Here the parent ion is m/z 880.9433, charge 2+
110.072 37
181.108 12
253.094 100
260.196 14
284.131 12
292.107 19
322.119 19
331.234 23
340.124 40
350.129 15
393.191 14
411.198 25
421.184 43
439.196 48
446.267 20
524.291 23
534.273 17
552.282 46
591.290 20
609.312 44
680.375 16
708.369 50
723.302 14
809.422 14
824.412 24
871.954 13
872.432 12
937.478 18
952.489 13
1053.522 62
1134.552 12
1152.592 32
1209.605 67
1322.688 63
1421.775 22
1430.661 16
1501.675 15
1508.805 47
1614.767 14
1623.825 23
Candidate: HDSVLGVTQSQYDALK
Confidence in the match: very high, 99%
Not ruled out: none found
Mods: none; Elemental formula: C76H121N21O27; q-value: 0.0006; Precursor neutral mass: 1759.872 Da; Order not shown by the fragments: S10-Q11
Fragment assignments:
260.20	y2
331.23	y3
446.27	y4
609.31	y5
824.41	y7
952.49	y8
1053.52	y9
1152.59	y10
1209.61	y11
1322.69	y12
1421.78	y13
1508.81	y14
1623.83	y15
253.09	b2
340.12	b3
439.20	b4
552.28	b5
708.37	b7
809.42	b8
937.48	b9
1430.66	b13
1501.68	b14
1614.77	b15
322.12	b3-H2O
421.18	b4-H2O
534.27	b5-H2O
591.29	b6-H2O
1134.55	b11-H2O
411.20	a4
680.38	a7
871.95	p-H2O^2+
872.43	p-NH3^2+
110.07	imm(H)

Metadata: Cleavage enzyme: trypsin. Analysis was carried out on TripleTOF 5600.